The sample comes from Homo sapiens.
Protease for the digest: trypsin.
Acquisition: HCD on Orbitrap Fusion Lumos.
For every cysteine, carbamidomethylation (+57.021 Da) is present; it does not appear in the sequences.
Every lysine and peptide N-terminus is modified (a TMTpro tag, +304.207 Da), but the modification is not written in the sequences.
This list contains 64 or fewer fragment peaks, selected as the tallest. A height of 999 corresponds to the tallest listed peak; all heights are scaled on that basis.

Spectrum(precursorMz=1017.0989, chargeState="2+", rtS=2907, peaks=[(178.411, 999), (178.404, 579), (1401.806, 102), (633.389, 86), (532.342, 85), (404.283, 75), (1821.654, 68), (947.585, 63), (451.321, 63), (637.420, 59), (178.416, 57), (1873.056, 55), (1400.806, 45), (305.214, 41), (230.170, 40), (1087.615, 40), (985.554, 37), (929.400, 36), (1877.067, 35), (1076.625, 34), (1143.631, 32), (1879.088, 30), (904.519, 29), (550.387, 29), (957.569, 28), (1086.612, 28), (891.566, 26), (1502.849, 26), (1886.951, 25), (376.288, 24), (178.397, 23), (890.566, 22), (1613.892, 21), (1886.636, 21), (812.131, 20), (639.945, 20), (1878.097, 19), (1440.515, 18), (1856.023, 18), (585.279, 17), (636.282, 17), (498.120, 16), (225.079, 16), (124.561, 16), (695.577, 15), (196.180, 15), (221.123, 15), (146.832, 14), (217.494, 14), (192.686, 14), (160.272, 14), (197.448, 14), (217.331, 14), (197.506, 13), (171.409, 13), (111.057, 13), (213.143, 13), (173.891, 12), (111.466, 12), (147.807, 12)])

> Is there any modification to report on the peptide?
No, there is none to report.

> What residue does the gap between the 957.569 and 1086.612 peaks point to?
The spacing of 129.043 matches glutamate (E), whose residue mass is 129.043.

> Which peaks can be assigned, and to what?
y1 = 451.321, y2 = 550.387, y3 = 637.420, y6 = 890.566, y7 = 947.585, y8 = 1076.625, y11 = 1400.806, b1 = 404.283, b2 = 532.342, b3 = 633.389, b6 = 957.569, b7 = 1086.612, b8 = 1143.631, a1 = 376.288, whole tag = 305.214

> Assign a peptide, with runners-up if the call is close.
VQTPNLEGPGVSVK
Est. probability: 0.99

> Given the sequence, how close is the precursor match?
The computed m/z is 1017.0980; the error is therefore +0.9 ppm.